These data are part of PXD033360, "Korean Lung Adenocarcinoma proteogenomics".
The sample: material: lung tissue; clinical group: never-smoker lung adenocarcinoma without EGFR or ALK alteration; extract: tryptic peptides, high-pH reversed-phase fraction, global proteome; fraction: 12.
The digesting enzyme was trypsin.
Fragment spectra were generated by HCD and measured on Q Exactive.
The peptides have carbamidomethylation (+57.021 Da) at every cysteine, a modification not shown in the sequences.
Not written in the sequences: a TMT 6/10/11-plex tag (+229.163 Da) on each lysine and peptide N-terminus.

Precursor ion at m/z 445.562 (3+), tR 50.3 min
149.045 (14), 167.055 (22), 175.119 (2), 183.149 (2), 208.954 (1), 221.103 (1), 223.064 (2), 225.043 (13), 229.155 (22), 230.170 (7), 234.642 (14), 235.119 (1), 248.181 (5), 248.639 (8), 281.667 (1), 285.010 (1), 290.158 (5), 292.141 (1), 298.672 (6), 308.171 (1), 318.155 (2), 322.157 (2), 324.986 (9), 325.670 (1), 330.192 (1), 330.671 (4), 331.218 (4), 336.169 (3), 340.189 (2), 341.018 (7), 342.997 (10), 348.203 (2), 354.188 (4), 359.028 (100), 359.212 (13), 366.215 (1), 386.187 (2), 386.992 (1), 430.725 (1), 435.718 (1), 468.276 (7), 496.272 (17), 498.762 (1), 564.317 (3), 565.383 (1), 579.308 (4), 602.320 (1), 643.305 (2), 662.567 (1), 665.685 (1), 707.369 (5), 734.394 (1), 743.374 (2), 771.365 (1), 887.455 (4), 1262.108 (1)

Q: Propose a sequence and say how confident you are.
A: EHM[+15.9949]QPTHPI, probability 99%

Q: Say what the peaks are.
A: 229.155 is y2, 496.272 is b2, 359.212 is b1, 248.639 is b2++, 468.276 is a2, 230.170 is cleaved tag, 707.369 is b4-CH4SO, 579.308 is b3-CH4SO, 331.218 is a1, 336.169 is int(PTH), 564.317 is y5, 348.203 is y3-H2O, 643.305 is b3, 386.187 is b4++, 322.157 is b3++, 743.374 is a4, 318.155 is int(PTH-H2O), 771.365 is b4, 366.215 is y3